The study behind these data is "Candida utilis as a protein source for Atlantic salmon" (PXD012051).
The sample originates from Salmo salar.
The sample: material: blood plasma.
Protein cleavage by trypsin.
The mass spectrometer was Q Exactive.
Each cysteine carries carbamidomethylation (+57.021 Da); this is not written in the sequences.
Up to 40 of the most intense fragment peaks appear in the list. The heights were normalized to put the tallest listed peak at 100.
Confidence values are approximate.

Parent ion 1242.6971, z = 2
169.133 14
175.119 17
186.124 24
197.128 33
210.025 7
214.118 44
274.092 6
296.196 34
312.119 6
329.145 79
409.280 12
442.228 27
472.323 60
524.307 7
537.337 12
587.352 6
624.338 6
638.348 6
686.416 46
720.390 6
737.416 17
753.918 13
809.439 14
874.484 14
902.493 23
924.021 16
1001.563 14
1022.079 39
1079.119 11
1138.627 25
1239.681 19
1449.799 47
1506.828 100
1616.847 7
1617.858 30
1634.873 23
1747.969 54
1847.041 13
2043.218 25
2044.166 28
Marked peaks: 175.119 is y1, 472.323 is y4, 587.352 is y5, 686.416 is y6, 902.493 is y8, 1001.563 is y9, 1138.627 is y10, 1239.681 is y11, 1449.799 is y13, 1506.828 is y14, 753.918 is y14++, 1634.873 is y15, 1747.969 is y16, 874.484 is y16++, 1847.041 is y17, 924.021 is y17++, 1022.079 is y19++, 214.118 is b2, 329.145 is b3, 442.228 is b4, 638.348 is b6, 737.416 is b7, 1617.858 is y15-NH3, 809.439 is y15-NH3++, 312.119 is b3-NH3, 720.390 is b7-NH3, 186.124 is a2, 169.133 is internal PV-CO, 197.128 is internal PV, 296.196 is internal PVV, 409.280 is internal LPVV, 537.337 is internal PVVLQ
Putative IDs:
* NVDLPVVLQGPITHVTDVDAILR (prob. 0.99)
Molecular formula: C111H186N30O34
Calculated monoisotopic mass: 2483.3748 Da
Precursor error: +2.0 ppm
Explained intensity: 90%
Bond coverage: 16 of 22
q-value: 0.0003
Measured neutral mass: 2483.380 Da
Residues whose order the peaks leave open: N1-V2, P5-V6, P11-I12, T16-D17, A20-L22